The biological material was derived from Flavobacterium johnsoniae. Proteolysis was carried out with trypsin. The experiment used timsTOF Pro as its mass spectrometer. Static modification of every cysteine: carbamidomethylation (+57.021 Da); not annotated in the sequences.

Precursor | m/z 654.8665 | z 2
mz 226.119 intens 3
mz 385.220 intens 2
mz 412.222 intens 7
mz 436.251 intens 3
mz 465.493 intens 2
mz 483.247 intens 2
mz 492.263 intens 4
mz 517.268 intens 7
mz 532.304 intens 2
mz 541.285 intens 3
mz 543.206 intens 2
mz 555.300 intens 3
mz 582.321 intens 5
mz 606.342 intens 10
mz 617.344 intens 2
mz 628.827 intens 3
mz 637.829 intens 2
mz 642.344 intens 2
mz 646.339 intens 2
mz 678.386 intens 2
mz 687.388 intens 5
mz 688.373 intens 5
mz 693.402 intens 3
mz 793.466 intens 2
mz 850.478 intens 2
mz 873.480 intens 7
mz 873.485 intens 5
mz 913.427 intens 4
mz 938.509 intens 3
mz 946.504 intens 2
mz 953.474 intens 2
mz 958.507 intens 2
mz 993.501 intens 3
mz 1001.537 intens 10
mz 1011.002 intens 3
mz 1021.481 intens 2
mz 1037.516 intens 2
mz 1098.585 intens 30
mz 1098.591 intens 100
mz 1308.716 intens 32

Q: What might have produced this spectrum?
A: PLPGASVAVQGGQK (prob. 0.99)

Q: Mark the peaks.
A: y5 517.268, y7 687.388, y9 873.480, y11 1001.537, y12 1098.591, y13^2 606.342, b5 436.251, b8 693.402, y8-NH3^2 385.220, y11-H2O^2 492.263, y12-NH3^2 541.285, internal PGA 226.119, internal PGASV 412.222

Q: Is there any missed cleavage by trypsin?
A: No.

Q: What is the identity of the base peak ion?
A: mz=1098.591; ion=y12; description=the last 12 residues (PGASVAVQGGQK), charge 1+